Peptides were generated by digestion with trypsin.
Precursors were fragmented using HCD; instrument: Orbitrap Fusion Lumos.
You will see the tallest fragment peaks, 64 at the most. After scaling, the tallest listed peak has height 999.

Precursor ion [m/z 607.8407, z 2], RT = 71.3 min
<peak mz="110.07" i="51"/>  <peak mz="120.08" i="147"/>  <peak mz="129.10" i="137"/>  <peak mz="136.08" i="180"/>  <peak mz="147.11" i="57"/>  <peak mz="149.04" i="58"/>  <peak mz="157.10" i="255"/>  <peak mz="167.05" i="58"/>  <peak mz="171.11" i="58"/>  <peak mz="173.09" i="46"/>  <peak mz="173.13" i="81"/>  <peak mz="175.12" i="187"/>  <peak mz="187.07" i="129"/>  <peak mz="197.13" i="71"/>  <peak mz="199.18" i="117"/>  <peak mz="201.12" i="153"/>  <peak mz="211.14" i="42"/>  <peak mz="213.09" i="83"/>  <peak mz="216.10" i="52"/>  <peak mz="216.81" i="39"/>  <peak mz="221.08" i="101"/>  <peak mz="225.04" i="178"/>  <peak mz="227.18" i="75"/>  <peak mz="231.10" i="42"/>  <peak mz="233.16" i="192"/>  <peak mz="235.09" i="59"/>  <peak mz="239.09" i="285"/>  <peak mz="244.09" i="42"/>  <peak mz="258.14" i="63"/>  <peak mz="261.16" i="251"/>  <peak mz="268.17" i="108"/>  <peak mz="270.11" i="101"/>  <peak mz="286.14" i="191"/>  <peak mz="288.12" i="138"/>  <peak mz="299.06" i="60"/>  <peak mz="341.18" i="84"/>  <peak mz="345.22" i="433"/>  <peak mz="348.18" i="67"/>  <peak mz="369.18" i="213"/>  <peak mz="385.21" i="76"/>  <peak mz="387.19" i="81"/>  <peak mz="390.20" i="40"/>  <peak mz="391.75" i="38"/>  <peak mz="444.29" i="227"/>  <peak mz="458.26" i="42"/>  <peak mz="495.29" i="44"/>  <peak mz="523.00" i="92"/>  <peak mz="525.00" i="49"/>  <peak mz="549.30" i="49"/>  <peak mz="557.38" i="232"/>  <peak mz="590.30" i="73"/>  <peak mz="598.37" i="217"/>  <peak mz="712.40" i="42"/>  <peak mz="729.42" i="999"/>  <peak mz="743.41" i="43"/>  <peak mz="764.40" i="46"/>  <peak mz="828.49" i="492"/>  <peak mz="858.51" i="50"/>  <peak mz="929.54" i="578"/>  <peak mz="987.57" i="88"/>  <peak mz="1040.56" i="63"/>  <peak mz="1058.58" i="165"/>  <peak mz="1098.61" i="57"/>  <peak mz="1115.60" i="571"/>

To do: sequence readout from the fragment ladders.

The 2+ precursor at m/z 607.8407 corresponds to a neutral mass of 1213.667 Da.

Start at 19.018 (water plus a proton) and follow the y series from the C-terminus:
y1 175.12: +156.10 = R
y3 345.22: +170.10 = a gap (could be A + V, or G + L/I, in either order)
y4 444.29: +99.07 = V
y5 557.38: +113.09 = L/I
y6 729.42: +172.04 = D(+57.02)
y7 828.49: +99.07 = V
y8 929.54: +101.05 = T
y9 1058.58: +129.04 = E
y10 1115.60: +57.02 = G
The whole peptide (MH+) lies 99.07 above the last y ion, matching V

The b series is read from the N-terminus and starts from a proton (1.007):
b(n) 157.10: +156.09 = a gap (could be R, or G + V, in either order)
b(n) 286.14: +129.04 = E
b(n) 387.19: +101.05 = T
b(n) 1040.56: +653.37 = an unread stretch
Step from the last b ion to MH+ less water: 156.10 = R

Combined: VGETVD(+57.02)LV[170.10]R. These steps give only the mass of each gap. Read L as L or I.

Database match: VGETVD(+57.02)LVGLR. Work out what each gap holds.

GL weighs 170.106, for the gap of 170.10.
Whole peptide: calculated 1213.667 Da, measured 1213.667.

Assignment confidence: 90%
Matched peaks: {"175.12": "y1", "345.22": "y3", "444.29": "y4", "557.38": "y5", "729.42": "y6", "828.49": "y7", "929.54": "y8", "1058.58": "y9", "1115.60": "y10", "157.10": "b2", "286.14": "b3", "387.19": "b4", "1040.56": "b10", "712.40": "y6-NH3", "549.30": "y10-H2O++", "369.18": "b4-H2O", "129.10": "a2", "258.14": "a3", "171.11": "int GL", "173.13": "int TV-CO", "187.07": "int GE", "201.12": "int TV", "213.09": "int ET-H2O", "231.10": "int ET", "270.11": "int GET-H2O", "288.12": "int GET", "385.21": "int VD(+57.02)L"}